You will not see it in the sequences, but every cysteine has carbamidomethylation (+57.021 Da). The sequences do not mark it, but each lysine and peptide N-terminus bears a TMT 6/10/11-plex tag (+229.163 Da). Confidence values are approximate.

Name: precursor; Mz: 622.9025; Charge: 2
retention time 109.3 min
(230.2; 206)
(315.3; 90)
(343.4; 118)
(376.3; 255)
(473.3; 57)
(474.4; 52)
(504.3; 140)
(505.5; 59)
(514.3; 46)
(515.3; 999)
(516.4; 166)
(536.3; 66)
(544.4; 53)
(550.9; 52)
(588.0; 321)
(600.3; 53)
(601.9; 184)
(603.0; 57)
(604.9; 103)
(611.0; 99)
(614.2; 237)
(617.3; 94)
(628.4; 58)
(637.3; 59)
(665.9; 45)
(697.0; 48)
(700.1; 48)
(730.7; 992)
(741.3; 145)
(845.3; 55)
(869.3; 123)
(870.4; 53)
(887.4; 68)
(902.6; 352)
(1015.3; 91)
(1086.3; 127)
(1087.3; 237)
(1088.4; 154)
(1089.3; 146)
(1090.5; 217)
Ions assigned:
y1+ +K	376.3
y2+ +Q	504.3
y3+ +L	617.3
y4+ +I	730.7
y6+ +GD	902.6
b1+ +I	343.4
b3+ +GD	515.3
b4+ +I	628.4
b5+ +L	741.3
b6+ +Q	869.3
a1+	315.3
precursor-H2O++	614.2
y2+ 13C	505.5
b3+ 13C	516.4
b6+ 13C	870.4
Best hit: IGDILQK (confidence 50%); LGDILQK (confidence 50%)

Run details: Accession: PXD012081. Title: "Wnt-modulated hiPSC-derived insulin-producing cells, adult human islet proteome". Organism of origin: Homo sapiens. The proteins had been digested by trypsin. Instrument used: Orbitrap Fusion. Fragmentation used: CID. The fragment scans are low resolution (about ±0.5 m/z).